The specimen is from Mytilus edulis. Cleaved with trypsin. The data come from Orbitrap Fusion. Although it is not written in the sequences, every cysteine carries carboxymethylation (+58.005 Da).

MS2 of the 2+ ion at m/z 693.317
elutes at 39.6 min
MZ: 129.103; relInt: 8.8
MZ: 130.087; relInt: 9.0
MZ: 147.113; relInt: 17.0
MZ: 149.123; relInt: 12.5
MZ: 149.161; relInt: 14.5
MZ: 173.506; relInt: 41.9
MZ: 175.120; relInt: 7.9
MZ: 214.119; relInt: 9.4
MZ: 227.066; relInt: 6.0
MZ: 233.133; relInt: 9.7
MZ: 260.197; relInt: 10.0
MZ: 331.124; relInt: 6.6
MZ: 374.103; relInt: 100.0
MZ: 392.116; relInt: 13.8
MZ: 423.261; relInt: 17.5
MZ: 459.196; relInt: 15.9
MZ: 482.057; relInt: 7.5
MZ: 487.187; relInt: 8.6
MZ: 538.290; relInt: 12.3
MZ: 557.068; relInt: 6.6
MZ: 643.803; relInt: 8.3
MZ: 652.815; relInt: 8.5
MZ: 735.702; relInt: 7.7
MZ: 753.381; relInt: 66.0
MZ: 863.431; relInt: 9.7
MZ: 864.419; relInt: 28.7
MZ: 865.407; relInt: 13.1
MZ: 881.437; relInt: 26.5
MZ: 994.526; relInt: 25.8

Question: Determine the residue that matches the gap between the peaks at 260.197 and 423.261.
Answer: The two peaks differ by 163.064; this matches tyrosine (Y), residue mass 163.063.

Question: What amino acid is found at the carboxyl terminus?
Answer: Lysine, K.

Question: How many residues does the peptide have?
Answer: The peptide is 11 residues long.

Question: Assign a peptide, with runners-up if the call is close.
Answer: EDM(ox)LQSQDYLK, firm

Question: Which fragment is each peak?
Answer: 147.113 y1+, 260.197 y2+, 423.261 y3+, 538.290 y4+, 753.381 y6+, 881.437 y7+, 994.526 y8+, 392.116 b3+, 129.103 y1-H2O+, 130.087 y1-NH3+, 863.431 y7-H2O+, 864.419 y7-NH3+, 227.066 b2-H2O+, 374.103 b3-H2O+, 487.187 b4-H2O+, 331.124 internal SQD

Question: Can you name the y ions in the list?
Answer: y1, y2, y3, y4, y6, y7 and y8.